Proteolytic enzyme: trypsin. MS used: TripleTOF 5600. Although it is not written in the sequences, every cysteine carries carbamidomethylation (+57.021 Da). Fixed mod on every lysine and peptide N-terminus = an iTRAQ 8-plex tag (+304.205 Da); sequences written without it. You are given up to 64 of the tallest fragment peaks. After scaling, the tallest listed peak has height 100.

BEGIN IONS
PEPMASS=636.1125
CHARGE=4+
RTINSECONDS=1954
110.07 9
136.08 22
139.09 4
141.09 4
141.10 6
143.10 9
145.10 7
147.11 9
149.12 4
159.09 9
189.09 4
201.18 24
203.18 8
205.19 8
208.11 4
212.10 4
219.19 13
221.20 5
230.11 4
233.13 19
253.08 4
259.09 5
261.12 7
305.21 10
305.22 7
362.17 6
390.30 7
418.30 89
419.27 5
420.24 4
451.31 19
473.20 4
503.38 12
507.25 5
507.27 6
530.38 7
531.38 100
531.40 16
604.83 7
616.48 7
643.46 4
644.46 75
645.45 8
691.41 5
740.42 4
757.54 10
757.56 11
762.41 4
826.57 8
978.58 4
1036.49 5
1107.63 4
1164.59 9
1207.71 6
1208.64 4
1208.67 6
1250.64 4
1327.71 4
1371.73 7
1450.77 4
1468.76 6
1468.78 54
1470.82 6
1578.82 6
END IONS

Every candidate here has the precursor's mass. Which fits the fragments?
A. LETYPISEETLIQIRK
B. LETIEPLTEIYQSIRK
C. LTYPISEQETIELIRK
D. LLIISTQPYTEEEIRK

It's D: LLIISTQPYTEEEIRK. The matched b and y ions number 2 for A, 2 for B, 2 for C and 11 for D.

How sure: very high
Assigned peaks:
136.08	Y immonium
212.10	int TQ-H2O
230.11	int TQ
261.12	int PY
305.21	cleaved tag
362.17	int PYT
390.30	a1
418.30	b1
451.31	y1
503.38	a2
531.38	b2
604.83	y7²⁺
616.48	a3
644.46	b3
757.56	b4
826.57	b5-H2O
978.58	y5
1107.63	y6
1208.67	y7
1371.73	y8
1450.77	y9-H2O
1468.78	y9
1578.82	y10-H2O